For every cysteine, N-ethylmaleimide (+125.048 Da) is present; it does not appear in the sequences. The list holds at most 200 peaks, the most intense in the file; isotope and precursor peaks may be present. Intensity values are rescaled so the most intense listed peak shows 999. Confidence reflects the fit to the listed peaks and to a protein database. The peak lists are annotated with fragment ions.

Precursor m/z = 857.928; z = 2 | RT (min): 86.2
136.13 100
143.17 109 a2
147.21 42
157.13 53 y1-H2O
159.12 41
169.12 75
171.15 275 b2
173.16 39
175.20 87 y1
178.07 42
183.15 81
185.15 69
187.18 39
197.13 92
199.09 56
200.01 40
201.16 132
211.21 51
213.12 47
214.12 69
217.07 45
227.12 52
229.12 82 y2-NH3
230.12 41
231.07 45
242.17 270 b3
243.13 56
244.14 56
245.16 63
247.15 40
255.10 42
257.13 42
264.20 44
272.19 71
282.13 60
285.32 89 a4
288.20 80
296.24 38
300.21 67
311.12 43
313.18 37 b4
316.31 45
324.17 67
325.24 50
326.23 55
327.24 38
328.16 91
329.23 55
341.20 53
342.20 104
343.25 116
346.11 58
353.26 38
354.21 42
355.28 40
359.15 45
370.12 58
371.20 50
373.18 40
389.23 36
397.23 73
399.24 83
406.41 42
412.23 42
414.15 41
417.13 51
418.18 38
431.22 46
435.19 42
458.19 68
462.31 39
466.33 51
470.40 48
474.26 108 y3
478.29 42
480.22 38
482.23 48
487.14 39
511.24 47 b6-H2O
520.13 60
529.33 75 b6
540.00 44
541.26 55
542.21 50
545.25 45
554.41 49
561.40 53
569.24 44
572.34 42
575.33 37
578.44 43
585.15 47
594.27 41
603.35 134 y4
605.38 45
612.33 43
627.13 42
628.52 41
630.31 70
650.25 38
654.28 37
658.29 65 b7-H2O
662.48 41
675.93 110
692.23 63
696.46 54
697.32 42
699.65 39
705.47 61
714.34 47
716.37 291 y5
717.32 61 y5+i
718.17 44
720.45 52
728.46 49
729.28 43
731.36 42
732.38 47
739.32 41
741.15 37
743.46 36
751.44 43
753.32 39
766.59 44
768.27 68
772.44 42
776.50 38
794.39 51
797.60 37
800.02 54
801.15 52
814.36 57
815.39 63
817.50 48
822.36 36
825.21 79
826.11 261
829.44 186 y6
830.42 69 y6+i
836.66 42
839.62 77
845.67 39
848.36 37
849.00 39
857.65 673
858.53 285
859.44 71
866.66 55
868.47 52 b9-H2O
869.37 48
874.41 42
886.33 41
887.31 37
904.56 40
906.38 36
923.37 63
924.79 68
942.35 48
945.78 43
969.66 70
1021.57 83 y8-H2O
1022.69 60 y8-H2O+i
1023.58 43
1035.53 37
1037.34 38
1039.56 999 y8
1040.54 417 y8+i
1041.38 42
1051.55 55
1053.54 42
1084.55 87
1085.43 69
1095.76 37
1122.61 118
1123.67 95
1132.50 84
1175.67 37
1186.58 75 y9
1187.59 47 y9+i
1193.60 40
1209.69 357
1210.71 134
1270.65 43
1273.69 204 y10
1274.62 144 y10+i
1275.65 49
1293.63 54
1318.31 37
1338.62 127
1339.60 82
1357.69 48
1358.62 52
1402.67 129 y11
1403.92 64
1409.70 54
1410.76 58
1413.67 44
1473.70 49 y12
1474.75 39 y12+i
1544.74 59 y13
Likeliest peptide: VAAAESM(+15.99)PLLLECAR
Certainty: confident, 99%
Molecular formula: C73H123N19O24S2 | Backbone bonds with an ion: 11 of 14 | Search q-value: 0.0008 | Observed mass: 1713.841 Da | Order taken from the database: V1-A2, P8-L9, C13-A14

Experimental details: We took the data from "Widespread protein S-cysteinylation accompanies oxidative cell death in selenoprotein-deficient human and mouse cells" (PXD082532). Species in the dataset: Homo sapiens and Mus musculus. Conditions of this sample: extract: in-gel tryptic digest. The enzyme used for digestion was trypsin. Instrument: Orbitrap Fusion Lumos, HCD. Fragments were measured at unit resolution, so match them within 0.5 m/z.